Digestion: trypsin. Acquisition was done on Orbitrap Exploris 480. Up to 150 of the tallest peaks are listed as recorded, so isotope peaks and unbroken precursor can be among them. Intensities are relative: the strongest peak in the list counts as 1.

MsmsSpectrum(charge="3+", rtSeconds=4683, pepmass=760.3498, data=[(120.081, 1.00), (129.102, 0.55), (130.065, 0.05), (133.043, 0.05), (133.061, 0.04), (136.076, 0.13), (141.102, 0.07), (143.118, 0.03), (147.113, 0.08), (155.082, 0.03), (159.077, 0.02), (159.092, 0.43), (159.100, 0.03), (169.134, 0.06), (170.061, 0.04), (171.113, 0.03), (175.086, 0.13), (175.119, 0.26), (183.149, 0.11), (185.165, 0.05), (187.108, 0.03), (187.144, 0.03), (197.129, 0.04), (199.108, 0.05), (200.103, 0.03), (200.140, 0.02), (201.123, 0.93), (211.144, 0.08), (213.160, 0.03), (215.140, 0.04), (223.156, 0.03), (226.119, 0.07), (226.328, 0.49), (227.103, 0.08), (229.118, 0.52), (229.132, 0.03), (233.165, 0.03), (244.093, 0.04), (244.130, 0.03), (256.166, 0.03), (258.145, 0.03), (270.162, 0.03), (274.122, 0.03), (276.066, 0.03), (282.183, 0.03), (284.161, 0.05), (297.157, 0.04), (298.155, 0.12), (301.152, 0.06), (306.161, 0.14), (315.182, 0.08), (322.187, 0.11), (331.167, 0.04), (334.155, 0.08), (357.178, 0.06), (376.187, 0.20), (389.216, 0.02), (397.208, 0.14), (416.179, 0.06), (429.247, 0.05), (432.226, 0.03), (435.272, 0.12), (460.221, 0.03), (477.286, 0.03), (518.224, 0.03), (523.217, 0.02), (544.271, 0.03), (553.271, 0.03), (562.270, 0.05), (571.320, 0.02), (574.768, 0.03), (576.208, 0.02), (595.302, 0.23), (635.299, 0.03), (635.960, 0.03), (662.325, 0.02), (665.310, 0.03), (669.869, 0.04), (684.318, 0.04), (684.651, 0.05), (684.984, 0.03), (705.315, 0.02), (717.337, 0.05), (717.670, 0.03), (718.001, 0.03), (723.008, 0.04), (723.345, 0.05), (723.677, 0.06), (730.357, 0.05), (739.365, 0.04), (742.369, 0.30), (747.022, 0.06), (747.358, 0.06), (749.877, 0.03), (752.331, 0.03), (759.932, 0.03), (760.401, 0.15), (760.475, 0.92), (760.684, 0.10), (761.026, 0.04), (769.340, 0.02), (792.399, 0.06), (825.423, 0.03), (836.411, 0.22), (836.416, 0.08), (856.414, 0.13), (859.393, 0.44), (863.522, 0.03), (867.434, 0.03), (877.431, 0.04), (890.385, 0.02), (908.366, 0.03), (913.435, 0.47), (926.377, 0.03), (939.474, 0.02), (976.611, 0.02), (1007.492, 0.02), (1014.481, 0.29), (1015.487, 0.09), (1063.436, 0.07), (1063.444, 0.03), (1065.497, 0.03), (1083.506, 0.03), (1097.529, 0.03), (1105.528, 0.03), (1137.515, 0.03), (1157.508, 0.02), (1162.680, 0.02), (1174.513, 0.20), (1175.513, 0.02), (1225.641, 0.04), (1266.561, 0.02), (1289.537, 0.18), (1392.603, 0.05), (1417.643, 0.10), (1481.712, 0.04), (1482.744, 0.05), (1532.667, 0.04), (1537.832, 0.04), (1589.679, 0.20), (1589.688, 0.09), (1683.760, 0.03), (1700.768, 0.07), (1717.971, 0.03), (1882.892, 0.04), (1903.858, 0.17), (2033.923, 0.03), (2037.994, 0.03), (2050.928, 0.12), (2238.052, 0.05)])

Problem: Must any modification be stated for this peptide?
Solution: Yes, it has carbamidomethylation on C10 and carbamidomethylation on C15.

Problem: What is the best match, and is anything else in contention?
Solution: DLFWKGDKDC[Carbamidomethyl]TGNFC[Carbamidomethyl]LFR
How sure: firm
Next best: none

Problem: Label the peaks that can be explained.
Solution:
| m/z | ion |
|---|---|
| 120.081 | Imm-F |
| 201.123 | a2 |
| 229.118 | b2 |
| 913.435 | y7 |
| 859.393 | y14^2 |
| 159.092 | Imm-W |
| 742.369 | y5 |
| 1014.481 | y8 |
| 175.119 | y1 |
| 595.302 | y4 |
| 376.187 | b3 |
| 1589.679 | y13 |
| 1174.513 | y9 |
| 1289.537 | y10 |
| 1903.858 | y15 |
| 306.161 | int. FW-CO |
| 856.414 | y6 |
| 298.155 | y4^2 |
| 2050.928 | y16 |
| 435.272 | y3 |
| 322.187 | y2 |
| 1417.643 | y11 |
| 1015.487 | y8 13C |
| 315.182 | int. WK |
| 334.155 | int. FW |
| 416.179 | int. GDKD |
| 301.152 | int. KGD |
| 429.247 | int. KGDK |
| 562.270 | b4 |
| 133.043 | Imm-C(cam) |
| 684.651 | y16^3 13C |
| 730.357 | b6-NH3 |
| 684.318 | y16^3 |
| 1532.667 | y12 |
| 684.984 | y16^3 13C2 |
| 244.130 | int. DK |
| 276.066 | int. DC[Carbamidomethyl] |
| 553.271 | b9^2 |
| 1105.528 | b9 |
| 274.122 | int. C[Carbamidomethyl]L |
| 159.077 | int. TG |
| 769.340 | b13^2 |
| 1175.513 | y9 13C |
Probably co-isolated: QDLPKDC[Carbamidomethyl]FIVYQGHHGDVGAPIADVILPGAAYTEK, charge 5, m/z 759.78; its peaks: y1 147.113, b2 244.093, b3 357.178, y7 739.365, y8 836.416, b20 2238.052